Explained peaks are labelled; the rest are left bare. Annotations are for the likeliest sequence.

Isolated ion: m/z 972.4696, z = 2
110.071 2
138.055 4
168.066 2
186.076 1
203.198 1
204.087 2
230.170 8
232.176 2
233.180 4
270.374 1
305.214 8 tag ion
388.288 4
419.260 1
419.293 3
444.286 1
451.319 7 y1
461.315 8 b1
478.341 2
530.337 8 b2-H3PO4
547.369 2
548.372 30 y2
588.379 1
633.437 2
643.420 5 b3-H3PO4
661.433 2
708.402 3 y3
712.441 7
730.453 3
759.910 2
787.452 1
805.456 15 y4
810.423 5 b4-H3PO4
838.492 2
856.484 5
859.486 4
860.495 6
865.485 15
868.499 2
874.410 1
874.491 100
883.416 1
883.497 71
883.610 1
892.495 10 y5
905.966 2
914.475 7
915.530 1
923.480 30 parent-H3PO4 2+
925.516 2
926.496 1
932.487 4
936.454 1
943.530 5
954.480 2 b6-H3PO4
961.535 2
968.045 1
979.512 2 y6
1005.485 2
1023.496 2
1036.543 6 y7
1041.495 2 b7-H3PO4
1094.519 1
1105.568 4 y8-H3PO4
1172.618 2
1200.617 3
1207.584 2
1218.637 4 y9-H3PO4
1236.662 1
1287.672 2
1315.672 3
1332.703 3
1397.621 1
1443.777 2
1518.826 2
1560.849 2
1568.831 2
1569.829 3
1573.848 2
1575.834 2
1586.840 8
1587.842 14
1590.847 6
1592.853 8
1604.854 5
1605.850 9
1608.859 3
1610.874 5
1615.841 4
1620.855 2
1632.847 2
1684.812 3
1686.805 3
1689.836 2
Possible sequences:
1) [TMTpro]-RS[Phospho]LS[Phospho]GSSPC[Carbamidomethyl]PK[TMTpro]	90%
2) [TMTpro]-RS[Phospho]LSGS[Phospho]SPC[Carbamidomethyl]PK[TMTpro]	5%
Share of listed intensity explained: 27%; Bond coverage: 8 of 10; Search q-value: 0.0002; Protein's organism: Homo sapiens; Neutral mass: 1942.925 Da; Residues whose order the peaks leave open: S2-S4

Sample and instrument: The sample originates from Homo sapiens. The protein sample was treated with trypsin for digestion. For these measurements the instrument was Orbitrap Exploris 480 and fragmentation was done by HCD.